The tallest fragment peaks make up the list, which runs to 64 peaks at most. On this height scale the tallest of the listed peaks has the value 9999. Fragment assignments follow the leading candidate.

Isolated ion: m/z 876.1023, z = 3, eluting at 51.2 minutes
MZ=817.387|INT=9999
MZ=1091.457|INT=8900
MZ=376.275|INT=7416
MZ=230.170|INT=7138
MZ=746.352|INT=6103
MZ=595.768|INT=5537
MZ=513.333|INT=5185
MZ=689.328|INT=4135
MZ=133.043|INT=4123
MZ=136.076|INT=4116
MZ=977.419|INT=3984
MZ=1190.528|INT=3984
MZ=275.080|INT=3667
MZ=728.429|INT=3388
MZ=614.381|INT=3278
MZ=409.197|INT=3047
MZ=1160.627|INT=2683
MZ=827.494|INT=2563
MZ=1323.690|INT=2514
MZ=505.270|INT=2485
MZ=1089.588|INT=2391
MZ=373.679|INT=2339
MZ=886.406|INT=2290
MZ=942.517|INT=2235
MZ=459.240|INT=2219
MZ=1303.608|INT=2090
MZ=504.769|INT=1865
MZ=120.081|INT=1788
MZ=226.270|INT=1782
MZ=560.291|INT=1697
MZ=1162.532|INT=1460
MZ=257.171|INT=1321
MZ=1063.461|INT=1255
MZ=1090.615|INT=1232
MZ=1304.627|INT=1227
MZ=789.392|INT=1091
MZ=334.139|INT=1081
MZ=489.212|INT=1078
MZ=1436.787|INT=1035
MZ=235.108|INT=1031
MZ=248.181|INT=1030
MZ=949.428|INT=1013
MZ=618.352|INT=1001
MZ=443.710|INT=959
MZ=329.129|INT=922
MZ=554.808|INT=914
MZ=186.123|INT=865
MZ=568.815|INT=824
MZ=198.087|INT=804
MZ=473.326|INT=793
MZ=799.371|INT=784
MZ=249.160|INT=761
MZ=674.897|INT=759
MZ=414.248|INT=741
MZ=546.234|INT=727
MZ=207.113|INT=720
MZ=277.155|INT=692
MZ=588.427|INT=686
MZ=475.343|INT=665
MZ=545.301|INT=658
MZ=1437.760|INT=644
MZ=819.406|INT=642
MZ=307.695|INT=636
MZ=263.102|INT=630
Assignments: 376.28 [y1]; 513.33 [y2]; 257.17 [y2++]; 614.38 [y3]; 307.70 [y3++]; 728.43 [y4]; 827.49 [y5]; 414.25 [y5++]; 942.52 [y6]; 1089.59 [y7]; 545.30 [y7++]; 1160.63 [y8]; 1323.69 [y9]; 1436.79 [y10]; 459.24 [b2]; 560.29 [b3]; 689.33 [b4]; 746.35 [b5]; 817.39 [b6]; 977.42 [b7]; 1091.46 [b8]; 1190.53 [b9]; 1303.61 [b10]; 799.37 [b6-H2O]; 789.39 [a6]; 949.43 [a7]; 1063.46 [a8]; 1162.53 [a9]; 207.11 [YA-CO internal]; 235.11 [YA internal]; 249.16 [LY-CO internal]; 263.10 [FD internal]; 275.08 [C[+57.0215]N internal]; 277.16 [LY internal]; 334.14 [AFD internal]; 120.08 [immonium F]; 133.04 [immonium C(cam)]; 136.08 [immonium Y]; 230.17 [whole tag]
Assignment: [+229.1629]-NDTEGAC[+57.0215]NVLYAFDVNTHK[+229.1629]
Estimated probability: 0.99
Could also be: none
Theoretical neutral mass: 2625.2899 Da
Precursor error: -1.8 ppm
Share of listed intensity explained: 76%
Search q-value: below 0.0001
Protein match: Kelch domain-containing protein 3 (KLHDC3, Q9BQ90)
Observed mass: 2625.285 Da

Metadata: Species: Homo sapiens. Conditions of this sample: strain: SaOS-2; material: osteosarcoma cells; tmt mix: MST4 overexpression and empty vector control, three replicates each. enzyme=trypsin. Peptides were fragmented with HCD and the spectra were recorded on Orbitrap Fusion.